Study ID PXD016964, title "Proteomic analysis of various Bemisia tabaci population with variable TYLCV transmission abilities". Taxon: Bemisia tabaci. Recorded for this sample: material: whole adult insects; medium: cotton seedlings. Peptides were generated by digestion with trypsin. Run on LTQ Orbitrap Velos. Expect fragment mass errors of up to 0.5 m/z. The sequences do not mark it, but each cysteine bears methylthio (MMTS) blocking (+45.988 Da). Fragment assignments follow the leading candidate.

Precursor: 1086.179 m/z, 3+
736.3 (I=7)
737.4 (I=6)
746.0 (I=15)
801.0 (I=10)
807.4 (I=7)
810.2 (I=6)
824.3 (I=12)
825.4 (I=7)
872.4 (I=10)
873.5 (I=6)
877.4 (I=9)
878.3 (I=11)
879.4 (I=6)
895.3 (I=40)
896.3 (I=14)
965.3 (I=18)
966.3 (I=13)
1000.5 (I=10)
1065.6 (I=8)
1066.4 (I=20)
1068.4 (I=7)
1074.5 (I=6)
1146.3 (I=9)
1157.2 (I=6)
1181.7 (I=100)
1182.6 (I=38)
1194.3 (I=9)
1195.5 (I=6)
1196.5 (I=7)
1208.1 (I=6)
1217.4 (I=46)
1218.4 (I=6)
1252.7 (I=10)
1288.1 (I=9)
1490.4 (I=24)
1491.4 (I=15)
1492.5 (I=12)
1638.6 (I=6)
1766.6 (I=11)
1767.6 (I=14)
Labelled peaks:
y8 965.3
y9 +T 1066.4
y10 +Q 1194.3
y13 +PAQ 1490.4
y13 2+ 746.0
y20 2+ 1181.7
y21 2+ +A 1217.4
y22 2+ +A 1252.7
y23 2+ +A 1288.1
b8 824.3
b9 +A 895.3
b15 1638.6
b16 +Q 1766.6
b21 2+ 1146.3
y14-H2O 2+ 801.0
y21-H2O 2+ 1208.1
b7-NH3 736.3
b8-NH3 807.4
b9-H2O 877.4
b9-NH3 878.3
b8 iso1 825.4
b9-NH3 iso1 879.4
b9 iso1 896.3
y8 iso1 966.3
y10 iso1 1195.5
y13 iso1 1491.4
b16 iso1 1767.6
First choice: QPAEQQAAAPVQQYQQPAQQTGPCSWEIK
Confidence in the match: 90%
Calculated mass: 3255.5077 Da | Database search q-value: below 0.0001 | Protein match: CHCH domain-containing protein (BEMITA_LOCUS12749, A0A9P0CAC3) | Location: 84-112 | Stretches of unproven order: Q1-Q6, P10-Q15, P17-Q19, G22-K29